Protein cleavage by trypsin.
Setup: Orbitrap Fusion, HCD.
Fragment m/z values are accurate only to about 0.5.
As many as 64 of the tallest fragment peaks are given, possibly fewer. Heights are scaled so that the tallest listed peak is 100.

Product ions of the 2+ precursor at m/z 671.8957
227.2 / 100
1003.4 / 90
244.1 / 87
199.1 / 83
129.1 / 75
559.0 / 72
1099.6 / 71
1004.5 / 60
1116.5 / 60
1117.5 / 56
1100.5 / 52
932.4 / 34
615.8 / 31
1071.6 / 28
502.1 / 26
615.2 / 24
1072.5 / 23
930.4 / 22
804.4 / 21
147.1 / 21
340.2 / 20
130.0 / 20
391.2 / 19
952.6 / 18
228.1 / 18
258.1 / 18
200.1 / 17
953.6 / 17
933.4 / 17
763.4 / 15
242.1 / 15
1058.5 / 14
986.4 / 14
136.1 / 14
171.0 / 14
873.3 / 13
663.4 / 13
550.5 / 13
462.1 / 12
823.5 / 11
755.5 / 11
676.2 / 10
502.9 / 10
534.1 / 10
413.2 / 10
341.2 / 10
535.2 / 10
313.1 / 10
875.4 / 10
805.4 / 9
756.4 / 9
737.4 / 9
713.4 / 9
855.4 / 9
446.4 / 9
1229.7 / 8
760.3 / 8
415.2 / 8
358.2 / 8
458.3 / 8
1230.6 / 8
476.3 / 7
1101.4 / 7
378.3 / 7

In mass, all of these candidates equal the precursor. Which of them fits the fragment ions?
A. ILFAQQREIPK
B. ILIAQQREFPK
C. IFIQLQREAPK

B
Matched fragment ions of the b and y series: 10 for A, 19 for B and 7 for C.

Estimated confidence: 99%
Fragment matches: y1-H2O (129.1), y1 (147.1), a2 (199.1), b2 (227.2), y2 (244.1), b3 (340.2), y3 (391.2), y8++ or y4-H2O (502.1), y9++ (559.0), y10++ (615.8), y5 (676.2), y6 (804.4), b7 (823.5), y7 (932.4), y7 iso1 (933.4), b8 (952.6), y8 (1003.4), y8 iso1 (1004.5), a9 (1071.6), b9 (1099.6), b9 iso1 (1100.5), y9 (1116.5), y10 (1229.7), y10 iso1 (1230.6)